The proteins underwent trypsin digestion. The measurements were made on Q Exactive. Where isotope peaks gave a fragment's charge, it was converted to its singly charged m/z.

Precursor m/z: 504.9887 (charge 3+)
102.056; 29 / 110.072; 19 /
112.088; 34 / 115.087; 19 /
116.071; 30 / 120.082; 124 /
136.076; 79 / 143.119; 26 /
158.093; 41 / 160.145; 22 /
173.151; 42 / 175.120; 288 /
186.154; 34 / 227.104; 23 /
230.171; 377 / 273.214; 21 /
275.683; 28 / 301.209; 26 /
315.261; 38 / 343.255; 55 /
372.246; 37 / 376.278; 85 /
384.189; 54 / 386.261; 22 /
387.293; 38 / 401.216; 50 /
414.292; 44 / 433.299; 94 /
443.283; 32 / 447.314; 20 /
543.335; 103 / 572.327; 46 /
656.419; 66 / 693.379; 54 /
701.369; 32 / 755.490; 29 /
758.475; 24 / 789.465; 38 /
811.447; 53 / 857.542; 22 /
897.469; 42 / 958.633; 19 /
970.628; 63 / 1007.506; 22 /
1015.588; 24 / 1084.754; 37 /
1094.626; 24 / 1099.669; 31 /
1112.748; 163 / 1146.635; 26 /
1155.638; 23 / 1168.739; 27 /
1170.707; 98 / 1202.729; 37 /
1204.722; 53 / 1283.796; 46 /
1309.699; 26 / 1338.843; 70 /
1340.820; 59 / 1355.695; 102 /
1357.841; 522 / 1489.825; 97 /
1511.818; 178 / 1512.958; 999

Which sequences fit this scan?
(tmt)-LAEIVK(tmt)PER
Match confidence: high
Close rivals: nothing close

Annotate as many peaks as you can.
1512.958 = precursor; 230.171 = tag ion; 175.120 = y1; 1112.748 = b6; 543.335 = b3; 1170.707 = y8; 1338.843 = b8; 656.419 = b4; 970.628 = y6; 343.255 = b1; 384.189 = y3-NH3; 401.216 = y3; 414.292 = b2; 158.093 = y1-NH3; 315.261 = a1; 1084.754 = a6; 112.088 = immonium R-NH3; 1099.669 = y7; 755.490 = b5; 102.056 = immonium E; 758.475 = y4; 857.542 = y5